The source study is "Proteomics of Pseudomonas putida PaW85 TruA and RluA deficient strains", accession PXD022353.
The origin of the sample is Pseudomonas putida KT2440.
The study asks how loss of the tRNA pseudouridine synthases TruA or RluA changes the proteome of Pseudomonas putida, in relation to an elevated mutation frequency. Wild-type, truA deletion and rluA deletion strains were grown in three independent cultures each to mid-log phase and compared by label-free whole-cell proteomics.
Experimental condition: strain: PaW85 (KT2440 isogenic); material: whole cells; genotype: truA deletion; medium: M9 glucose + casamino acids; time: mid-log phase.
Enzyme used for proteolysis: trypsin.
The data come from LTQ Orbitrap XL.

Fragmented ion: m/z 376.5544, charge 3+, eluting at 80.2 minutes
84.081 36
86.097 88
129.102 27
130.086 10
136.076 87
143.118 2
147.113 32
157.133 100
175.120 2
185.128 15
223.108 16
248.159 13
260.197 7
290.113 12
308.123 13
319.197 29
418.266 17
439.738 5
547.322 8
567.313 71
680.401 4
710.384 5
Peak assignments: 147.113 (y1 +K), 248.159 (y2 +T), 319.197 (y3 +A), 418.266 (y4 +V), 547.322 (b5), 710.384 (b6 +Y), 129.102 (y1-H2O), 130.086 (y1-NH3), 84.081 (K-NH3 immonium), 86.097 (L/I immonium), 136.076 (Y immonium)
Match: KFITGYVATK
Assignment confidence: 0.99
Mods: none; Elemental formula: C54H86N12O14; Calculated monoisotopic mass: 1126.6386 Da; Share of listed intensity explained: 59%; Observed mass: 1126.641 Da; Residues whose order the peaks leave open: K1-G5